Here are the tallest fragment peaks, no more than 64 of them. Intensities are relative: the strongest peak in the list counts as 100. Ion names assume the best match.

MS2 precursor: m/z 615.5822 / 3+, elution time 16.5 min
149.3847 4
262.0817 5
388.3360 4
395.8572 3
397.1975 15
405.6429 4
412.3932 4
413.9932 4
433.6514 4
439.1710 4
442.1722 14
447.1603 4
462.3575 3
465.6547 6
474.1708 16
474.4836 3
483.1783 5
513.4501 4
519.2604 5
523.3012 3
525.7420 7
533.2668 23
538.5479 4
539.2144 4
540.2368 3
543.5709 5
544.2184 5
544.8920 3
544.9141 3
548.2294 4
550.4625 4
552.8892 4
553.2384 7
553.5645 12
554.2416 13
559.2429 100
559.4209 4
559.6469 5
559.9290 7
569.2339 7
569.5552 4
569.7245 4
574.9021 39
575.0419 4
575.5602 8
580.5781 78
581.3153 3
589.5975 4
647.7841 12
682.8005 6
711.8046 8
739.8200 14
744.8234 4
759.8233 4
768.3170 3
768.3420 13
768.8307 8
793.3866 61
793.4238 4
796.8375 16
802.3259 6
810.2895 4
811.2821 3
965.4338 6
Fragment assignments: 533.2668 [y6] | 793.3866 [y8 +PY] | 397.1975 [y8 2+] | 965.4338 [y10 +GD] | 548.2294 [y11-NH3 2+]
Proposed peptide: (cam)-MGGGGAMNM(ox)GDPYGSGGQK, 0.15; else (cam)-M(ox)GGGGAMNMGDPYGSGGQK, 0.10; else (cam)-MGGGGAM(ox)NMGDPYGSGGQK, 0.10

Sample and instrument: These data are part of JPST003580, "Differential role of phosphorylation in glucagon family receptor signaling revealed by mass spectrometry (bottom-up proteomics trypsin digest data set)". Species: Homo sapiens. Experimental condition: strain: FreeStyle 293-F; material: cells; treatment: biotinylated GCGR antagonist; dose: 1 µM; time: 10 min. Protease for the digest: trypsin.